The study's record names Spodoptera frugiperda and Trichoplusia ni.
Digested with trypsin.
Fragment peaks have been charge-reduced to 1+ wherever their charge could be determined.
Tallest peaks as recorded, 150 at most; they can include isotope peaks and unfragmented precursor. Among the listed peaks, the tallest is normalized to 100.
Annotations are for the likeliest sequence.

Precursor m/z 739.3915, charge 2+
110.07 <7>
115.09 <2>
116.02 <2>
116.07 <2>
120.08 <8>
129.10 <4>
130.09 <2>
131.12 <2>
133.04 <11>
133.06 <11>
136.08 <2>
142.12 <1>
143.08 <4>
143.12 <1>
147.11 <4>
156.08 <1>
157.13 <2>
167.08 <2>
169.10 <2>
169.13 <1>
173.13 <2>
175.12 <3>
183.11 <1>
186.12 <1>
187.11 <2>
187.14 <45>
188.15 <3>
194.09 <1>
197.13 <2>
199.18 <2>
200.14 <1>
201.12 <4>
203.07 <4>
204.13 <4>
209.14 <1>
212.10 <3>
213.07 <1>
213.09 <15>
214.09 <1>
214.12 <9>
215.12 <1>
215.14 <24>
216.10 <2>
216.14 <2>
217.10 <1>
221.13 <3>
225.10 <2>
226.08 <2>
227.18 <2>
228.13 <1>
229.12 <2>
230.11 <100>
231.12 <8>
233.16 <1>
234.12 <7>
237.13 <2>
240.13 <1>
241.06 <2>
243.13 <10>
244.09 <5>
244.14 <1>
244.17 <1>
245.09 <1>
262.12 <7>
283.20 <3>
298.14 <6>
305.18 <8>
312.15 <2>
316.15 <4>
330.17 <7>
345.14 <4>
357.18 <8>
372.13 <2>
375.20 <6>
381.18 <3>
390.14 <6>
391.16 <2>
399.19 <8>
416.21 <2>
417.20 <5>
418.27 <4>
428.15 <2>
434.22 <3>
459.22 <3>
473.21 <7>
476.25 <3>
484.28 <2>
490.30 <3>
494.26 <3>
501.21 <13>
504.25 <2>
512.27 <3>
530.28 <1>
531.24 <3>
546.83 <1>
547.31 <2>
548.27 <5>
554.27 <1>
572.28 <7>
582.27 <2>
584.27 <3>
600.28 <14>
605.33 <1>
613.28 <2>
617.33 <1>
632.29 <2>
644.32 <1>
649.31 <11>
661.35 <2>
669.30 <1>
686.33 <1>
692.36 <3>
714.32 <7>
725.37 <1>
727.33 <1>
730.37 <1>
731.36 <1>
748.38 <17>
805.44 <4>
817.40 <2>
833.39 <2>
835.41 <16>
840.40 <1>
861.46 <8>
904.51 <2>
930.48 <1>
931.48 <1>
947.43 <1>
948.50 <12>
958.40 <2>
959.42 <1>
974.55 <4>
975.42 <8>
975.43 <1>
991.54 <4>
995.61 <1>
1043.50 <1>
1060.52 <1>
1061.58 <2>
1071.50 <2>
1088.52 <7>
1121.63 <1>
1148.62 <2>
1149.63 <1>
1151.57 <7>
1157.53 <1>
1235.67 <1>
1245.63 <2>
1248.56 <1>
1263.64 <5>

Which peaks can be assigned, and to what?
ion	m/z
y1 +K	147.11
y2 +G	204.13
y3 +T	305.18
y4 +E	434.22
y5 +N	548.27
y6 +T	649.31
y7 +V	748.38
y8 +S	835.41
y9 +L	948.50
y10 +L	1061.58
y11 +S	1148.62
y12 +D	1263.64
b2 +TL	215.14
b3 +D	330.17
b4 +S	417.20
b5 +L	530.28
y1-H2O	129.10
y1-NH3	130.09
y2-H2O	186.12
y2-NH3	187.11
y4-H2O	416.21
y5-NH3	531.24
y6-NH3	632.29
y8-H2O	817.40
y9-H2O	930.48
y9-NH3	931.48
y12-H2O	1245.63
b2-H2O	197.13
b3-H2O	312.15
b4-H2O	399.19
b5-H2O	512.27
a2	187.14
int(LDS-H2O)	298.14
int(LDS)	316.15
int(TNE)	345.14
a2 M+1	188.15
b2 M+1	216.14

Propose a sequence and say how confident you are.
TLDSLLSVTNETGK (very strong, 99%)